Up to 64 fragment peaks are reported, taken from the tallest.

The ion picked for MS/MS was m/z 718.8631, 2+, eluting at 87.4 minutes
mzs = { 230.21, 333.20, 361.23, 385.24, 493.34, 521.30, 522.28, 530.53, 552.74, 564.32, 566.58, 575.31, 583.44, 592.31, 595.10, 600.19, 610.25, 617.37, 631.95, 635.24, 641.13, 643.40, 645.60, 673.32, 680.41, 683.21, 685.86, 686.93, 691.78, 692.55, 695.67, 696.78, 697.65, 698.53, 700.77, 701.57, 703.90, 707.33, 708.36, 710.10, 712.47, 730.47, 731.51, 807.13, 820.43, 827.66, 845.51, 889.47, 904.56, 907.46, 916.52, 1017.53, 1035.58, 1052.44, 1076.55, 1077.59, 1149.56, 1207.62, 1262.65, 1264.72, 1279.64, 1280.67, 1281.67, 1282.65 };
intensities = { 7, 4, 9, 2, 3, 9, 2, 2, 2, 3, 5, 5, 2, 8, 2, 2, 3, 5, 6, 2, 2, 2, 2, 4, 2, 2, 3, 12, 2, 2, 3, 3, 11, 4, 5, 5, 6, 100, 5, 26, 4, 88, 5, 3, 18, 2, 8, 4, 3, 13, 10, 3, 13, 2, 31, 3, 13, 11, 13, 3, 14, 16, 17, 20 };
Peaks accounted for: 617.37 y5; 730.47 y6 +L; 845.51 y7 +D; 916.52 y8 +A; 1076.55 y9 +C(cam); 361.23 b1 +(tmt)-M; 521.30 b2 +C(cam); 592.31 b3 +A; 707.33 b4 +D; 820.43 b5 +L; 907.46 b6 +S; 1035.58 b7 +Q; 1149.56 b8 +N; 1262.65 b9 +L; 385.24 y3-NH3; 712.47 y6-H2O; 889.47 b6-H2O; 1017.53 b7-H2O; 333.20 a1; 493.34 a2; 564.32 a3; 710.10 precursor-H2O++; 522.28 b2 isotope; 708.36 b4 isotope; 731.51 y6 isotope; 1077.59 y9 isotope
Proposed sequence: (tmt)-MC(cam)ADLSQNLR
Match probability: 99%
PTMs: a TMT 6/10/11-plex tag on the N-terminus and carbamidomethylation on C2
Chemical formula: C55[13C]4H102N17[15N]O19S2
Calculated monoisotopic mass: 1435.7115 Da
Share of listed intensity explained: 67%
Bond coverage: 9 of 9
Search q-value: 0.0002
From protein: Histocompatibility antigen 60a (H60a, Q3TDZ7)
Residues: 72-81
Organism: Mus musculus
Stretches of unproven order: none

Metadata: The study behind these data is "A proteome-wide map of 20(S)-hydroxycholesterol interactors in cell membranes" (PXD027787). Sample: Mus musculus. The sample: strain: NIH3T3; material: cell lysate; extract: biotinylated 20(S)-hydroxycholesterol probe pulldown; method: TMT6plex labelling, real-time search. The proteins had been digested by trypsin. Peptides were fragmented with CID. Fragment m/z values are accurate only to about 0.5.